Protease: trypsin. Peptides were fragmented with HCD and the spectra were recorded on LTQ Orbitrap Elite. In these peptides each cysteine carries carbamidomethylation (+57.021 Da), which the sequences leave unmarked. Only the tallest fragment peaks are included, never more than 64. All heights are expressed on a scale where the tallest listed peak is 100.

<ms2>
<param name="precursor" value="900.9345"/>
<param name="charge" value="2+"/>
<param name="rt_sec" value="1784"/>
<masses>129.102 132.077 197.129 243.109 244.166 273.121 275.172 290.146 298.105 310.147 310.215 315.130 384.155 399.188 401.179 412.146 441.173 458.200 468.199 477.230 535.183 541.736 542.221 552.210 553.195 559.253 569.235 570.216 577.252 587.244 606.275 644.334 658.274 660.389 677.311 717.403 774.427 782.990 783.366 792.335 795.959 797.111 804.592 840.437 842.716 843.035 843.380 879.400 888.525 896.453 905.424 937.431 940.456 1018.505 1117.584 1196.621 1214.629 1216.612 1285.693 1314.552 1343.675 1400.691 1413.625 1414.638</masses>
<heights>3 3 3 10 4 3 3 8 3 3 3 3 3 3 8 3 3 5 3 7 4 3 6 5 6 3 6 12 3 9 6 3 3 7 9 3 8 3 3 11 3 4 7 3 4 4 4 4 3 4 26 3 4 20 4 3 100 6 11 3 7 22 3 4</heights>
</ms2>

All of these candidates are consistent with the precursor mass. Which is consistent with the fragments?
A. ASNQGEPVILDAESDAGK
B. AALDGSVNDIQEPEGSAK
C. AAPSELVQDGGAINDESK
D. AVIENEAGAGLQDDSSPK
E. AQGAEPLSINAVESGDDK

Pick A, ASNQGEPVILDAESDAGK.

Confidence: secure, 99%
Fragment assignments: 129.102 -> y1-H2O; 197.129 -> internal PV; 243.109 -> internal NQ; 273.121 -> b3; 275.172 -> y3; 310.215 -> internal PVI; 315.130 -> internal QGE; 384.155 -> b4-NH3; 401.179 -> b4; 441.173 -> b5-NH3; 458.200 -> b5; 477.230 -> y5; 559.253 -> a6; 569.235 -> b6-H2O; 570.216 -> b6-NH3; 587.244 -> b6; 606.275 -> y6; 677.311 -> y7; 783.366 -> b8; 792.335 -> y8; 896.453 -> b9; 905.424 -> y9; 1018.505 -> y10; 1117.584 -> y11; 1196.621 -> y12-H2O; 1214.629 -> y12; 1343.675 -> y13; 1400.691 -> y14